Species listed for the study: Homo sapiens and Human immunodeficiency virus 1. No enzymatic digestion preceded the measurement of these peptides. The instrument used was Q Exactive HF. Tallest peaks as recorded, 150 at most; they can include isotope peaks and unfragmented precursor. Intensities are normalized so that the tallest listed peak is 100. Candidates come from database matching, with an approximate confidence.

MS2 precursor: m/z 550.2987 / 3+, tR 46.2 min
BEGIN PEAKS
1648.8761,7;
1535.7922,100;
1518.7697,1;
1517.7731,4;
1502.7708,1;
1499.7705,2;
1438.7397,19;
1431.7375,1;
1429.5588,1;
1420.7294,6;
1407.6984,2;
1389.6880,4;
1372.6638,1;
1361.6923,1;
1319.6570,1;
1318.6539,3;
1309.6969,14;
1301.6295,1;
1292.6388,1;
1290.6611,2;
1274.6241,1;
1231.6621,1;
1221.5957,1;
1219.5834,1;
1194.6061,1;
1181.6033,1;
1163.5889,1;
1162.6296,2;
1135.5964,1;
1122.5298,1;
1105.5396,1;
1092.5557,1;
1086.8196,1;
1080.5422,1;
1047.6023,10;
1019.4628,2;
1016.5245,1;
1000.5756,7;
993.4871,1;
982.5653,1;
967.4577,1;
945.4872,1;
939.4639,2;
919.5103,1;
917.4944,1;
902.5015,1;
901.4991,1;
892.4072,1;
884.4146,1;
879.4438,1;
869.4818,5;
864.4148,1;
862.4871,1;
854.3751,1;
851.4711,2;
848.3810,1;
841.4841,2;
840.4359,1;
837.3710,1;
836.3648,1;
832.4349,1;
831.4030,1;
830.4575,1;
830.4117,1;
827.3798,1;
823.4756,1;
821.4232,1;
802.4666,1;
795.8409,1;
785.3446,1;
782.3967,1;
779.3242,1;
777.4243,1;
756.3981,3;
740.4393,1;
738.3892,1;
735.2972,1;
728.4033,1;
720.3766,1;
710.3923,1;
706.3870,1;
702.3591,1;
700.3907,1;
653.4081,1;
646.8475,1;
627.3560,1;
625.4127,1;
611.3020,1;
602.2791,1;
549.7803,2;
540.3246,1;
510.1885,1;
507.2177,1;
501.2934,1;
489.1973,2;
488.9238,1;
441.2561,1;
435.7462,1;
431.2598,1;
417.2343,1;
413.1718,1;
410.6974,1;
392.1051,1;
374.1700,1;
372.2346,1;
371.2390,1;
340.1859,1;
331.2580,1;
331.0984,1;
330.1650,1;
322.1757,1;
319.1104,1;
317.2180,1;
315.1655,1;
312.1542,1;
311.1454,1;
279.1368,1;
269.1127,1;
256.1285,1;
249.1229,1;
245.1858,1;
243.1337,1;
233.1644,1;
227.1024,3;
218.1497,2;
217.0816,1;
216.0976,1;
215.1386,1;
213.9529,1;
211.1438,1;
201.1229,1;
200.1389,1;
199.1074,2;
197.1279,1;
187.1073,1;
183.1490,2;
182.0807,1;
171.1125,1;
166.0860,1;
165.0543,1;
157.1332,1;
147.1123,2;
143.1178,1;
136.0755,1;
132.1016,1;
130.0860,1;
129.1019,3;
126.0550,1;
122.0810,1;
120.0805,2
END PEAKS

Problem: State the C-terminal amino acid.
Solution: Lysine (K).

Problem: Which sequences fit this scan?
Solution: LPEFDGKRFQNVAK (prob. 99%)

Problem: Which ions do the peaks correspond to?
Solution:
120.0805: imm(F)
129.1019: y1-H2O
130.0860: y1-NH3
143.1178: internal VA-CO
147.1123: y1
171.1125: internal VA
183.1490: a2
199.1074: internal PE-CO
200.1389: y2-H2O
201.1229: y2-NH3
211.1438: b2
218.1497: y2
227.1024: internal PE
317.2180: y3
322.1757: b3-H2O
340.1859: b3
374.1700: internal PEF
431.2598: y4
489.1973: internal PEFD
602.2791: b5
706.3870: y6
862.4871: y7
1047.6023: y9
1162.6296: y10
1309.6969: y11
1420.7294: y12-H2O
1431.7375: b12
1438.7397: y12
1502.7708: b13
1517.7731: y13-H2O
1518.7697: y13-H2O isotope
1535.7922: y13
1648.8761: precursor